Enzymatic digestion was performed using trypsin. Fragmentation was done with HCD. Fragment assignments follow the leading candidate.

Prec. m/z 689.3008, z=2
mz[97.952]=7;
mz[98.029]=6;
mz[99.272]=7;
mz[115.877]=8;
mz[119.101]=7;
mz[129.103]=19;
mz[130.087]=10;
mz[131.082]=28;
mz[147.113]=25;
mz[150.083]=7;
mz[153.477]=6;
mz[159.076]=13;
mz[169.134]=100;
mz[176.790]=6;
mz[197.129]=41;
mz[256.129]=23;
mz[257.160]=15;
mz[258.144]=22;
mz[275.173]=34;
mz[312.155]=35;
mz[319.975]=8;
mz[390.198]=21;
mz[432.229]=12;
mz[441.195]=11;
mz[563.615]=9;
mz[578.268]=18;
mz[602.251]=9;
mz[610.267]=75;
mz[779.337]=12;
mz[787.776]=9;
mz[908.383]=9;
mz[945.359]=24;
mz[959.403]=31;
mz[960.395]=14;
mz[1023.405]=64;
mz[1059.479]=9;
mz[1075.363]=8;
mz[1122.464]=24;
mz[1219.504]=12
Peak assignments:
147.113: y(1)
275.173: y(2)
390.198: y(3)
779.337: y(6)
908.383: y(7)
1023.405: y(8)
1122.464: y(9)
610.267: y(10)²⁺
159.076: b(2)
256.129: b(3)
129.103: y(1)-H2O
130.087: y(1)-NH3
257.160: y(2)-H2O
258.144: y(2)-NH3
959.403: y(8)-CH4SO
578.268: y(10)-CH4SO²⁺
131.082: a(2)
169.134: PV-CO internal
197.129: PV internal
312.155: PVD internal
441.195: PVDE internal
Proposed peptides:
  SAPVDEM(ox)NQDQK (0.99)
Calculated mass: 1376.5878 Da; Precursor error: -0.6 ppm; Explained intensity: 79%; Backbone bonds with an ion: 8 of 11; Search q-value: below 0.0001; Residues the ladder does not order: S1-A2, M7-Q9